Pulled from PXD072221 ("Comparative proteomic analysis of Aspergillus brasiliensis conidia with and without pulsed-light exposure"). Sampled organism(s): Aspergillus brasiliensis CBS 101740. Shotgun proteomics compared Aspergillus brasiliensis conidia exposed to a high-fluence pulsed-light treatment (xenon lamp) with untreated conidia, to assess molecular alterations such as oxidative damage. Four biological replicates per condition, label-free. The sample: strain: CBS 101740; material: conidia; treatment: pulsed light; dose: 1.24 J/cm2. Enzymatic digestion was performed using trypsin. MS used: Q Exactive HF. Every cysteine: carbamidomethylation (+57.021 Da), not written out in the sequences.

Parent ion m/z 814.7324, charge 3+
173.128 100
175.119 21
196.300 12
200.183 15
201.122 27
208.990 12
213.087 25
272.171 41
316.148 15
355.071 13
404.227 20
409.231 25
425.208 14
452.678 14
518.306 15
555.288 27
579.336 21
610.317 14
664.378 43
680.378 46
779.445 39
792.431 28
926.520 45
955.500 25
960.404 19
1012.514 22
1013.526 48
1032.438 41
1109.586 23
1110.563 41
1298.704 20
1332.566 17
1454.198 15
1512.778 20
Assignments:
* 175.119 = y(1)+
* 272.171 = y(2)+
* 409.231 = y(3)+
* 579.336 = y(5)+
* 680.378 = y(6)+
* 779.445 = y(7)+
* 926.520 = y(8)+
* 1512.778 = y(14)+
* 201.122 = b(2)+
* 316.148 = b(3)+
* 173.128 = a(2)+
Ranked matches:
* SIDDEEGALNTGSNLFVTGIHPR, strong
Modifications: none
Chemical formula: C104H164N30O38
Error: -2.8 ppm
Cleavages seen: 10 of 22
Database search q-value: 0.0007
From protein: RRM domain-containing protein (ASPBRDRAFT_42099, A0A1L9UL50)